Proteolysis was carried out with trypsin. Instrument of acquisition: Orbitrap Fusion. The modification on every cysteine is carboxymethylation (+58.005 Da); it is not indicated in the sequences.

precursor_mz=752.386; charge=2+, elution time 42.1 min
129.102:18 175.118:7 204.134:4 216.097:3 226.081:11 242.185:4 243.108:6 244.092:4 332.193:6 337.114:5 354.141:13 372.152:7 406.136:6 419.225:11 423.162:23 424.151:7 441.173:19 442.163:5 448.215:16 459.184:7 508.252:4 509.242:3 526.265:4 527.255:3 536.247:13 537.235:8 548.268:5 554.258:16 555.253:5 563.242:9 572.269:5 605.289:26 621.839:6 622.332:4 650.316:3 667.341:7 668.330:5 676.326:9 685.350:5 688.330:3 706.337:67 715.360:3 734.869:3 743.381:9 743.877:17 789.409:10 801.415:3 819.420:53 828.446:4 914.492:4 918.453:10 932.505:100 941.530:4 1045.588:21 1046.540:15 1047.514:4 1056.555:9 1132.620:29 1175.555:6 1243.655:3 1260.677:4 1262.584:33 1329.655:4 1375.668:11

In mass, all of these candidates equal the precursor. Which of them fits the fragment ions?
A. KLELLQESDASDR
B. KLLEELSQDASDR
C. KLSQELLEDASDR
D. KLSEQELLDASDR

Best fit: D
In terms of matched b and y ions, the counts are 10 for A, 10 for B, 13 for C and 15 for D.

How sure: almost certain
Peaks accounted for: 175.12 (y1); 242.19 (b2); 448.22 (y4); 563.24 (y5); 676.33 (y6); 715.36 (b6); 743.38 (p-H2O^2); 743.88 (p-NH3^2); 789.41 (y7); 828.45 (b7); 918.45 (y8); 941.53 (b8); 1056.56 (b9); 1175.56 (y10); 1262.58 (y11); 1329.66 (b12); 1375.67 (y12)